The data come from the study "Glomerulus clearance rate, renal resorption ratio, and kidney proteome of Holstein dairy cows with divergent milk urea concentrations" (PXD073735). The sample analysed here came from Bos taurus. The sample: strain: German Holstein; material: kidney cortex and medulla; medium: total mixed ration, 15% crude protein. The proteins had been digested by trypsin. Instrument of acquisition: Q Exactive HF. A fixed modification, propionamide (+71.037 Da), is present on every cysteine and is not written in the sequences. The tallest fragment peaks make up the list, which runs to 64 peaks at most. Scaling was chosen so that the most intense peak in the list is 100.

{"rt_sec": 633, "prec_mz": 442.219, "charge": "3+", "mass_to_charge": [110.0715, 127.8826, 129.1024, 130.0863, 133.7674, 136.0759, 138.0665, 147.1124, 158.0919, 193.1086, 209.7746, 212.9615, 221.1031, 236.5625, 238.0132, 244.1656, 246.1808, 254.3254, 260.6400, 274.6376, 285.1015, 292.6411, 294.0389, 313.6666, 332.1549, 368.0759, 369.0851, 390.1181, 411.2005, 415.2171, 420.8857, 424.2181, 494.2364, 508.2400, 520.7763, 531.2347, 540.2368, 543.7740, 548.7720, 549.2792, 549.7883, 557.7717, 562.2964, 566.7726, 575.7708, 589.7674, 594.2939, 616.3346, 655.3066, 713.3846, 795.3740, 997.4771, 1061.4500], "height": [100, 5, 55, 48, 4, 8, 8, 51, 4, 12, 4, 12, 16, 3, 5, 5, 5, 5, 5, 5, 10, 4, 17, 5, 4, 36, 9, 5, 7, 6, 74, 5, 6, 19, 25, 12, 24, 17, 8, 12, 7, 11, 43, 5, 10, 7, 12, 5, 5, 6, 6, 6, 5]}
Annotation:
y1 147.1124
y2 246.1808
y6 616.3346
y7 713.3846
y10++ 520.7763
y11++ 594.2939
b2 285.1015
b10++ 540.2368
b11++ 589.7674
y1-H2O 129.1024
y1-NH3 130.0863
y11-CH4SO++ 562.2964
b2-CH4SO 221.1031
b10-H2O 1061.4500
b10-H2O++ 531.2347
prec-CH4SO+++ 420.8857
immonium H 110.0715
Putative peptide: HM(ox)GNRPPEGSVK
How sure: 0.99
Formula: C54H89N19O18S; Matched intensity: 63%; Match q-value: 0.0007; Species: Bos taurus; Measured neutral mass: 1323.635 Da; Order taken from the database: G3-R5, P7-S10